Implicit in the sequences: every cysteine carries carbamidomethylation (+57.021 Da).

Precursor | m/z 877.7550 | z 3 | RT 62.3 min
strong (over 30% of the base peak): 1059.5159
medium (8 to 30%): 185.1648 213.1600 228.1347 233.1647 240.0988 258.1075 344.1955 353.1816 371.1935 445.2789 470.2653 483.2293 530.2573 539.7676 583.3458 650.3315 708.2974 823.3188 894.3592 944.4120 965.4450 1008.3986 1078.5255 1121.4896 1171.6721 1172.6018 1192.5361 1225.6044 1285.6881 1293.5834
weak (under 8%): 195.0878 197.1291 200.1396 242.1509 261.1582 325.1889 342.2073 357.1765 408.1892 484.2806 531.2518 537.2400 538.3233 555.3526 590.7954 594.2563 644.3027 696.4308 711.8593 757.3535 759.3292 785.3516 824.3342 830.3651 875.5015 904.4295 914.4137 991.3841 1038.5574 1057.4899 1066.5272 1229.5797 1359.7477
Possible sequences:
  GHLDNISNNLFLTAINADNGEM(+15.99)NK: 99%
Modified residues: oxidation on M22; Theoretical neutral mass: 2630.2395 Da; Error: +1.4 ppm; Explained intensity: 41%; Bond coverage: 16 of 23; Measured neutral mass: 2630.243 Da; Order not fixed by the main ion series: G1-H2, L3-N5, S7-N9, G20-E21, N23-K24
Assigned peaks: {"b(2)": 195.0878, "y(2)": 261.1582, "y(3)-CH4SO": 344.1955, "y(3)": 408.1892, "b(9)++": 483.2293, "y(5)-CH4SO": 530.2573, "b(10)-NH3++": 531.2518, "b(5)": 537.2400, "b(10)++": 539.7676, "y(5)": 594.2563, "y(6)-CH4SO": 644.3027, "b(6)": 650.3315, "y(6)": 708.2974, "b(13)-NH3++": 711.8593, "y(7)-CH4SO": 759.3292, "y(7)": 823.3188, "y(8)-CH4SO": 830.3651, "y(8)": 894.3592, "y(9)-CH4SO": 944.4120, "b(9)": 965.4450, "y(9)-NH3": 991.3841, "y(9)": 1008.3986, "y(10)-CH4SO": 1057.4899, "b(10)": 1078.5255, "y(10)": 1121.4896, "y(11)": 1192.5361, "b(11)": 1225.6044, "y(12)-CH4SO": 1229.5797, "y(12)": 1293.5834}
Probably mixed in: LVEQLLPECLDGLQK (2+, m/z 877.97): b(2) 213.1600, y(4) 445.2789, b(5) 583.3458, b(6) 696.4308, y(9) 1059.5159, y(10) 1172.6018, y(11) 1285.6881

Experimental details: Protein cleavage by trypsin. Ion dissociation was performed by HCD.